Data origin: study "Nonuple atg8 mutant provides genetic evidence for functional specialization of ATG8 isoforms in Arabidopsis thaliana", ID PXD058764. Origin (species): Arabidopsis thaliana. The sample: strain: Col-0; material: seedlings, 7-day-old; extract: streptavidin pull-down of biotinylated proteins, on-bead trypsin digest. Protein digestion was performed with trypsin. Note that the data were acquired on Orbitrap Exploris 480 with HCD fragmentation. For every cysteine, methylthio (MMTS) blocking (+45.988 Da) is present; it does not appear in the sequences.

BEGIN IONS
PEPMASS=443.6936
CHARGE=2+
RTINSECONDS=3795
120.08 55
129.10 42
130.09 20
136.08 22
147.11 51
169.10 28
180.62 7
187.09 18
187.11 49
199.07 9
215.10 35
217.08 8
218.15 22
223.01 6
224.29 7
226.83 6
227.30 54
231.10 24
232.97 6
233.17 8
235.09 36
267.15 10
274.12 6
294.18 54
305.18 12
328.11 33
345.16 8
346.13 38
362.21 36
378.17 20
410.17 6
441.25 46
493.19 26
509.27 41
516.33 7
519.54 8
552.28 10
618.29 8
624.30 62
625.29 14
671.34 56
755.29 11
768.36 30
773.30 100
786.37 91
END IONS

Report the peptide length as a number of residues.
8 residues long.

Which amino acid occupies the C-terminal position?
Residue: lysine (K).

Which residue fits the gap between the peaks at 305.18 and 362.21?
Spacing 57.03 -> glycine (G), residue mass 57.02.

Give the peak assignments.
147.11: y1
218.15: y2
305.18: y3
362.21: y4
509.27: y5
624.30: y6
773.30: y7
129.10: y1-H2O
130.09: y1-NH3
755.29: y7-H2O
235.09: a2
120.08: F immonium

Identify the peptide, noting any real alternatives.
{"LCDFGSAK": "high, 85%", "ICDFGSAK": "very low, 15%"}
The sequence fits with Ile and with Leu.

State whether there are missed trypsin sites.
Zero.

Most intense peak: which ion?
m/z 773.30 is due to y7, that is, the last 7 residues (CDFGSAK), charge 1+.